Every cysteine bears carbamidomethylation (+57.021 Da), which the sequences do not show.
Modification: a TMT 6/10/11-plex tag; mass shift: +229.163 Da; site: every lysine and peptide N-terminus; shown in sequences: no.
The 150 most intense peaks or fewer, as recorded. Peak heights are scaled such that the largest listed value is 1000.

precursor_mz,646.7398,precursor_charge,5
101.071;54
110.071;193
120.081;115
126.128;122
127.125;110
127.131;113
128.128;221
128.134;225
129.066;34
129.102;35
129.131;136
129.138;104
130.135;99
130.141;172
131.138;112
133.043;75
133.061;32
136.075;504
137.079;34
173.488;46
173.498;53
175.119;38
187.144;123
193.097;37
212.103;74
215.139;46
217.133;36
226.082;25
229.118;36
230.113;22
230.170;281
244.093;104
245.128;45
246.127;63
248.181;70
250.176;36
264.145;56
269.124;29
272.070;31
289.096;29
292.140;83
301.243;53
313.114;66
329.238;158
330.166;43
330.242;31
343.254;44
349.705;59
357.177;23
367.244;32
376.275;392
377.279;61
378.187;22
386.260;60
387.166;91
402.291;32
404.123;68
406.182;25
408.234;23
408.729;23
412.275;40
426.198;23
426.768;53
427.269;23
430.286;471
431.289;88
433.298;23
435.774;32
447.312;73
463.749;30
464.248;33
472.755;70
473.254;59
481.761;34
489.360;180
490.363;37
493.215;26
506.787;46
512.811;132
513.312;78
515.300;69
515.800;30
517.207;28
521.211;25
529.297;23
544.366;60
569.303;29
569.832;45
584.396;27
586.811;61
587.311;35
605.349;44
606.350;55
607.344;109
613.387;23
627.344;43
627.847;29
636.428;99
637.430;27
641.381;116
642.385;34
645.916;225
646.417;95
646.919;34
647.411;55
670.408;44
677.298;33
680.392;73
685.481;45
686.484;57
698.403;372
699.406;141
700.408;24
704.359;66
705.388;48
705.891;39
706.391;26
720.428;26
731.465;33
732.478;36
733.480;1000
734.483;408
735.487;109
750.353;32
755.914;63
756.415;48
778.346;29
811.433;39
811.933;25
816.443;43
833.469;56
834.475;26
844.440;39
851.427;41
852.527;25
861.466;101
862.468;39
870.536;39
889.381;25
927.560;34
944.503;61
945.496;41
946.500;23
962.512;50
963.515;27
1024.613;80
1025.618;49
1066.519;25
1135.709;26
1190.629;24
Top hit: VTPNGYTLDQCIQTGVDNPGHPFIK [99%]
PTMs: only the fixed ones
Calculated monoisotopic mass: 3228.6643 Da
Intensity explained: 75%
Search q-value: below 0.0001
Residues the ladder does not order: P3-N4, L8-D9, Q10-Q13, G15-V16
Assignments: 101.07 -> Q immonium, 110.07 -> H immonium, 120.08 -> F immonium, 126.13 -> reporter, 127.13 -> reporter, 127.13 -> reporter, 128.13 -> reporter, 128.13 -> reporter, 129.13 -> reporter, 129.14 -> reporter, 130.14 -> reporter, 130.14 -> reporter, 131.14 -> reporter, 133.04 -> C(cam) immonium, 136.08 -> Y immonium, 137.08 -> Y immonium 13C, 187.14 -> int(TL-CO), 212.10 -> int(PN), 215.14 -> int(TL), 217.13 -> int(PF-CO), 229.12 -> int(LD), 230.11 -> int(QT), 230.17 -> tag ion, 244.09 -> int(DQ), 245.13 -> int(PF), 269.12 -> int(PNG), 289.10 -> int(QC), 292.14 -> int(PGH), 301.24 -> a1, 329.24 -> b1, 330.17 -> int(TLD), 330.24 -> b1 13C, 357.18 -> int(LDQ), 367.24 -> y4++, 376.28 -> y1, 377.28 -> y1 13C, 402.29 -> a2, 404.12 -> int(DQC), 406.18 -> int(NPGH), 412.28 -> b2-H2O, 426.20 -> int(VDNP), 430.29 -> b2, 431.29 -> b2 13C, 435.77 -> y5++, 489.36 -> y2, 490.36 -> y2 13C, 512.81 -> y7++, 513.31 -> y7++ 13C, 517.21 -> int(LDQC), 569.83 -> y8++, 613.39 -> a4, 627.34 -> y9++, 627.85 -> y9++ 13C, 636.43 -> y3, 637.43 -> y3 13C, 641.38 -> b4, 642.39 -> b4 13C, 670.41 -> a5, 680.39 -> b5-H2O, 698.40 -> b5, 699.41 -> b5 13C, 700.41 -> b5 13C2, 705.39 -> y11++, 705.89 -> y11++ 13C, 706.39 -> y11++ 13C2, 733.48 -> y4, 734.48 -> y4 13C, 735.49 -> y4 13C2, 755.91 -> y12++, 756.42 -> y12++ 13C, 811.43 -> y13-NH3++, 811.93 -> y13-NH3++ 13C, 833.47 -> a6, 834.48 -> a6 13C, 844.44 -> b6-NH3, 861.47 -> b6, 862.47 -> b6 13C, 870.54 -> y5, 927.56 -> y6, 944.50 -> b7-H2O, 962.51 -> b7, 963.52 -> b7 13C, 1024.61 -> y7, 1025.62 -> y7 13C, 1190.63 -> b9

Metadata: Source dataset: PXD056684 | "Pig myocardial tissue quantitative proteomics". In terms of species, the sample is from Sus scrofa domesticus. Sample details: strain: Large White; material: myocardial tissue. Enzyme used for proteolysis: trypsin. Instrument and fragmentation method: Orbitrap Fusion, HCD.